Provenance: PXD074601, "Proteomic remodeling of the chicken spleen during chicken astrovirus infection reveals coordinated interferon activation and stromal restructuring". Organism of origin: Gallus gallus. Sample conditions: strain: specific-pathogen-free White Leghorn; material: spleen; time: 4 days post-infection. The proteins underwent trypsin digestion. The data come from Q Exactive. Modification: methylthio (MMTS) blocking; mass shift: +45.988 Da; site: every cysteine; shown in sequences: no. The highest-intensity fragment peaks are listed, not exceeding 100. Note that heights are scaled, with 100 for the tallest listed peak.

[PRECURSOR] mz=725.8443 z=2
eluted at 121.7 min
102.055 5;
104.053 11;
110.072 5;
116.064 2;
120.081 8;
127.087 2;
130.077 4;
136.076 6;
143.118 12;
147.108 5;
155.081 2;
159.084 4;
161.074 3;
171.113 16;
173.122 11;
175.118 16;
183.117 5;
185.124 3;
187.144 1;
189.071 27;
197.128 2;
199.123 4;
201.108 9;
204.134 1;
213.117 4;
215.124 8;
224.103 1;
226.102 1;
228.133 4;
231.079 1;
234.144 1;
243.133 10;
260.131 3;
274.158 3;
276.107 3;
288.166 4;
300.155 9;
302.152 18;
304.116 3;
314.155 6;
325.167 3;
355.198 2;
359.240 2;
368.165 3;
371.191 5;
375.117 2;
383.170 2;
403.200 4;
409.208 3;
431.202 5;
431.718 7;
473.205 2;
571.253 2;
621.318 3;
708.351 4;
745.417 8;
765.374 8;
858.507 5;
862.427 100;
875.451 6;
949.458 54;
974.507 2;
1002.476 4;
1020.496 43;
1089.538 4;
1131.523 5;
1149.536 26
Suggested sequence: MGLEASPGSLCAIR
Confidence: 0.99
Also possible: -
Mods: only the fixed ones
Formula: C59H103N17O19S3
Calculated monoisotopic mass: 1449.6778 Da
Backbone bonds with an ion: 10 of 13
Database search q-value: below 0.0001
Protein: Alpha-2-macroglobulin-like protein 1 (A2ML4, A0A8V1A5K3)
Location: 576-589
Measured neutral mass: 1449.674 Da
Residues whose order the peaks leave open: M1-G2, L10-C11, A12-I13
Assigned peaks:
175.118 → y1
359.240 → y3
621.318 → y5
708.351 → y6
765.374 → y7
862.427 → y8
431.718 → y8++
949.458 → y9
1020.496 → y10
1149.536 → y11
189.071 → b2
302.152 → b3
431.202 → b4
1002.476 → y10-H2O
1131.523 → y11-H2O
571.253 → b6-H2O
161.074 → a2
274.158 → a3
403.200 → a4
127.087 → int. PG-CO
143.118 → int. GL-CO
155.081 → int. PG
171.113 → int. GL
243.133 → int. LE
300.155 → int. GLE
355.198 → int. PGSL
371.191 → int. GLEA
102.055 → immonium E
104.053 → immonium M